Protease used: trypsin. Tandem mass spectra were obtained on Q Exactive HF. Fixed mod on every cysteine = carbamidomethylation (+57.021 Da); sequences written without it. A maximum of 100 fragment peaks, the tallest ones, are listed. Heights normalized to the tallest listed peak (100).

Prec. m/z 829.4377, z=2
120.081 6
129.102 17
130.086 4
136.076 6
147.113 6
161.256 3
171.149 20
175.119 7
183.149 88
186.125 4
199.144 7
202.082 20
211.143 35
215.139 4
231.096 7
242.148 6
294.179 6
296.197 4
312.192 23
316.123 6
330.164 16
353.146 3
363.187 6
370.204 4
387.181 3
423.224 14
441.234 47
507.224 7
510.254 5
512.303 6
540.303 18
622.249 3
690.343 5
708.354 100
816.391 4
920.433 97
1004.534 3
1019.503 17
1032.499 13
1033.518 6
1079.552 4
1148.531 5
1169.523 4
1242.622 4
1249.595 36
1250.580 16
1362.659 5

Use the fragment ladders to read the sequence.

The precursor sits at m/z 829.4377 with charge 2+, so the neutral mass is 1656.861 Da.

Reading from the C-terminal end, the y series starts at water plus a proton (19.018):
y1 147.113: +128.095 = K
y3 363.187: +216.074 = a mass that would fit D + T, or E + S
y4 510.254: +147.067 = F
y6 708.354: +198.100 = a mass that would fit P + T
y8 920.433: +212.079 = a mass that would fit D + P
y9 1019.503: +99.070 = V
y10 1148.531: +129.028 = E
y11 1249.595: +101.064 = T
Last y ion to MH+: 408.27 = a gap, not read here

b series, N-terminal residue first, counted from a proton (1.007):
b2 199.144: +198.137 = a mass that would fit V + V
b3 296.197: +97.053 = P

Between the cleavages of b 296.197 and y 1249.595, by the precursor mass: 113.08 = L/I

Together the steps give <198.137>PLTEV<212.079><198.100>F<216.074>K, with each open stretch written as its mass. Leu and Ile weigh the same, so both are written L.

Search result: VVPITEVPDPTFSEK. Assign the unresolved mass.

VV weighs 198.137, for the gap of 198.137.
PD weighs 212.080, for the gap of 212.079.
PT weighs 198.100, for the gap of 198.100.
SE weighs 216.075, for the gap of 216.074.
Peptide mass: 1656.861 Da (calculated).

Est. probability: 98%
What each peak is: 120.081 imm. F | 129.102 y1-H2O | 130.086 y1-NH3 | 147.113 y1 | 171.149 a2 | 183.149 internal PI-CO | 199.144 b2 | 211.143 internal PI | 215.139 internal IT | 231.096 internal TE | 294.179 internal PIT-H2O | 296.197 b3 | 312.192 internal PIT | 330.164 internal TEV | 363.187 y3 | 441.234 internal PITE | 510.254 y4 | 540.303 internal PITEV | 690.343 y6-H2O | 708.354 y6 | 920.433 y8 | 1019.503 y9 | 1148.531 y10 | 1249.595 y11